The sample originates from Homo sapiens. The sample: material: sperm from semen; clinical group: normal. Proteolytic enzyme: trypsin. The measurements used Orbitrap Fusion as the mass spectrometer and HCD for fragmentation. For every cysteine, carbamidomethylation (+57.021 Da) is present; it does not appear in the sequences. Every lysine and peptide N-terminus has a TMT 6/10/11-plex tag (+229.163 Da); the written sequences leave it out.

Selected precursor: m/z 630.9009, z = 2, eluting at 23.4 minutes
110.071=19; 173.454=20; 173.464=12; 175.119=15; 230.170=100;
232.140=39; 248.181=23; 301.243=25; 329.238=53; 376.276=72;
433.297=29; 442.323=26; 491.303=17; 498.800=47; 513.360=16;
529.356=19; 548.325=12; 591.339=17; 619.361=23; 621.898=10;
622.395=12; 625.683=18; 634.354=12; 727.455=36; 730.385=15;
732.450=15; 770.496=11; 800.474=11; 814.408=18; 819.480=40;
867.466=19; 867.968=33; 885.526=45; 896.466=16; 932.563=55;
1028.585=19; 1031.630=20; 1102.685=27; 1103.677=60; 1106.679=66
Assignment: VLSLQDK (prob. 99%)
PTMs: only the fixed ones | Chemical formula: C51[13C]8H103N11[15N]2O16 | Error: +1.4 ppm | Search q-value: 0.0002 | Measured neutral mass: 1259.787 Da
Labelled peaks: tag ion at 230.170 | a1 at 301.243 | b1 at 329.238 | y1 at 376.276 | b2 at 442.323 | y2 at 491.303 | b3 at 529.356 | y3 at 619.361 | parent-18^2 at 621.898 | parent-18^2+i at 622.395 | y4 at 732.450 | b5 at 770.496 | y5 at 819.480 | b6 at 885.526 | y6 at 932.563